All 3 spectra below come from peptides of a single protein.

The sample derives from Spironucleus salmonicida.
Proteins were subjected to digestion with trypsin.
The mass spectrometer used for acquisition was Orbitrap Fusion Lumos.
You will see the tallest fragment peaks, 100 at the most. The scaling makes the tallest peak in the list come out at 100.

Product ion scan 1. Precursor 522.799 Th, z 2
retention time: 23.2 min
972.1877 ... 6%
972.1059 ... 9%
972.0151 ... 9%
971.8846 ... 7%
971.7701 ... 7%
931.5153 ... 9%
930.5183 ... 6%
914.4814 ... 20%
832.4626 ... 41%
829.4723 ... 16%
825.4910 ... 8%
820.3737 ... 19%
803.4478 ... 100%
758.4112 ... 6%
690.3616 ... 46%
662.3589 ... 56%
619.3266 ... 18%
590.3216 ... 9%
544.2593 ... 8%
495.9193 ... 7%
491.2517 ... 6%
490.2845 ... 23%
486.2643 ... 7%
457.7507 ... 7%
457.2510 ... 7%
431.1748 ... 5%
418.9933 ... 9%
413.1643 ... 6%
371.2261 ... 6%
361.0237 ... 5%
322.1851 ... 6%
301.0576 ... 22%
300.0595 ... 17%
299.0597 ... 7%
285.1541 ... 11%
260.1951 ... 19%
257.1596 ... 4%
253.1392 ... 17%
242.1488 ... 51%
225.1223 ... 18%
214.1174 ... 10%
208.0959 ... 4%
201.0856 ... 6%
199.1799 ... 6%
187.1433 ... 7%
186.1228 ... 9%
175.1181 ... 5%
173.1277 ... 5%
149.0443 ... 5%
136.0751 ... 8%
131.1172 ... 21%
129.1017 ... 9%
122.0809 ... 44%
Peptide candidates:
1) LQIAETELK - 99%
Peak annotations:
129.1017,y(1)-H2O
201.0856,int AE
225.1223,b(2)-NH3
242.1488,b(2)
260.1951,y(2)
371.2261,y(3)-H2O
431.1748,int AETE
457.2510,y(8)-H2O 2+
457.7507,y(8)-H2O 2+ M+1
490.2845,y(4)
619.3266,y(5)
690.3616,y(6)
803.4478,y(7)
914.4814,y(8)-NH3

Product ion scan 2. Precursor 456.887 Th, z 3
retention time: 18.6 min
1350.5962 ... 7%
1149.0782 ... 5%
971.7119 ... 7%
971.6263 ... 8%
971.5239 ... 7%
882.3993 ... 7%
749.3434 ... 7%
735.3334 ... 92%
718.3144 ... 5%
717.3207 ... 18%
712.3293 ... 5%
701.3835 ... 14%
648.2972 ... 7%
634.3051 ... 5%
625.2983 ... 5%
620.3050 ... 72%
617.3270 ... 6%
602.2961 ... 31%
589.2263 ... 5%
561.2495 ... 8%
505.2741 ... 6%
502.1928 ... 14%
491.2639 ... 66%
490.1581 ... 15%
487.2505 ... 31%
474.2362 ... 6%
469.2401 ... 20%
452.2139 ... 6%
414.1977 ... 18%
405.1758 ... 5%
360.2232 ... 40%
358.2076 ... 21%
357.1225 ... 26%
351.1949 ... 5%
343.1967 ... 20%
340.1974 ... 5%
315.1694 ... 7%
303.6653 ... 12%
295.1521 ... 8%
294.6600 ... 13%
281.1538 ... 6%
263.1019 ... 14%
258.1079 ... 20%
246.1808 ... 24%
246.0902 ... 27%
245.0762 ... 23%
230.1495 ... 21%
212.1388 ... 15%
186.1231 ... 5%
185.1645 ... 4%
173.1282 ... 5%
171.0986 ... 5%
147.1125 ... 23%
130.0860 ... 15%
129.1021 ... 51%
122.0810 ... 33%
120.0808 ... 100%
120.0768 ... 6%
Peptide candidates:
1) TKQEFDEMNVK - 99%
Peak annotations:
120.0808,imm(F)
129.1021,y(1)-H2O
130.0860,y(1)-NH3
147.1125,y(1)
212.1388,b(2)-H2O
230.1495,b(2)
245.0762,int DE
246.0902,int MN
246.1808,y(2)
258.1079,int QE
263.1019,int FD
340.1974,b(3)-H2O
343.1967,y(3)-NH3
358.2076,b(3)
360.2232,y(3)
405.1758,int QEF
469.2401,b(4)-H2O
474.2362,y(4)-NH3
487.2505,b(4)
490.1581,int DEMN
491.2639,y(4)
561.2495,y(9)-H2O 2+
602.2961,y(5)-H2O
620.3050,y(5)
625.2983,y(10)-H2O 2+
634.3051,y(10) 2+
717.3207,y(6)-H2O
735.3334,y(6)
749.3434,b(6)
882.3993,y(7)

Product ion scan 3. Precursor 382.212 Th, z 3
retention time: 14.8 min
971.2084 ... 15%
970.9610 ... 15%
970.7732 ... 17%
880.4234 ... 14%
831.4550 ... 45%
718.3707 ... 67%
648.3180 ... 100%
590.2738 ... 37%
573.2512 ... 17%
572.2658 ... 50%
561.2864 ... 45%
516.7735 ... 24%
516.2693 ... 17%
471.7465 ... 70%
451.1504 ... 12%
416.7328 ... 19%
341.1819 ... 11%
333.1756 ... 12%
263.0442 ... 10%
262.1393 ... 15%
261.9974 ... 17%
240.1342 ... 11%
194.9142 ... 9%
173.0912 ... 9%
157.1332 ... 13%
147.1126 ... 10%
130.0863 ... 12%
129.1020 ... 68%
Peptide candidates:
1) LAEIKQEADK - 99%
Peak annotations:
129.1020,y(1)-H2O
130.0863,y(1)-NH3
147.1126,y(1)
157.1332,a(2)
262.1393,y(2)
333.1756,y(3)
471.7465,y(8)-H2O 2+
516.2693,y(9) 2+
572.2658,y(5)-H2O
573.2512,y(5)-NH3
590.2738,y(5)
718.3707,y(6)
831.4550,y(7)

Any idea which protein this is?
Uncharacterized protein (SS50377_19135, V6LB14).

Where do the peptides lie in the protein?
TKQEFDEMNVK (636-646), LQIAETELK (696-704), LAEIKQEADK (730-739).

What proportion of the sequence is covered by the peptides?
Coverage: 30 of 1008 residues, 3%.